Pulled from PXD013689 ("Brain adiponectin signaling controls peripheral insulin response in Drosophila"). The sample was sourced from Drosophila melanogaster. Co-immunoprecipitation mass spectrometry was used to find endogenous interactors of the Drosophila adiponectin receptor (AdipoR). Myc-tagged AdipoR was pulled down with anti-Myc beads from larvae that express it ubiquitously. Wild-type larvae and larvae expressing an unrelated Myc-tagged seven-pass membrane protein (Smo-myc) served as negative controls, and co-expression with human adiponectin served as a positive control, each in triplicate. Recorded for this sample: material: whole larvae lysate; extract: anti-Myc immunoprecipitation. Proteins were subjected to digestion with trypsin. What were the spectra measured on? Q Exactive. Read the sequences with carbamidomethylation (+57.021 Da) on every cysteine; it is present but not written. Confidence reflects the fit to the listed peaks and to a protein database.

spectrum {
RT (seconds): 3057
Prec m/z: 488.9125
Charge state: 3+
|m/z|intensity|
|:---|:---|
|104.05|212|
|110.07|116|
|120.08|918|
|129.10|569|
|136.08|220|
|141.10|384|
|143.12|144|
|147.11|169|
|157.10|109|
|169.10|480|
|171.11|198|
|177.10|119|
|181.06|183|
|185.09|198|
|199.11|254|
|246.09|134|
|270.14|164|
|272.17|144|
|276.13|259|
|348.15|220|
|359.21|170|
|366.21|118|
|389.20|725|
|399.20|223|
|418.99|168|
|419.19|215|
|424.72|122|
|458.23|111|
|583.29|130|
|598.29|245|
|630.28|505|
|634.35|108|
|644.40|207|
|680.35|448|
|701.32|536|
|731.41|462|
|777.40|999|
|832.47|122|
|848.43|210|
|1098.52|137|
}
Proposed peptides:
  APTPSYAPPSHSPR (99%)
Chemical formula: C65H97N19O20
Theoretical neutral mass: 1463.7157 Da
Precursor error: -0.0 ppm
Measured neutral mass: 1463.716 Da
Peaks accounted for:
110.07 imm. H
136.08 imm. Y
141.10 a2
157.10 int(PS-CO)
169.10 b2
171.11 int(PT-CO)
185.09 int(PS)
199.11 int(PT)
270.14 b3
272.17 y2
348.15 int(PSY)
359.21 y3
389.20 y7²⁺
399.20 y11³⁺
419.19 int(PSYA)
424.72 y8²⁺
583.29 y5
598.29 y11²⁺
680.35 y6
777.40 y7
848.43 y8
1098.52 y10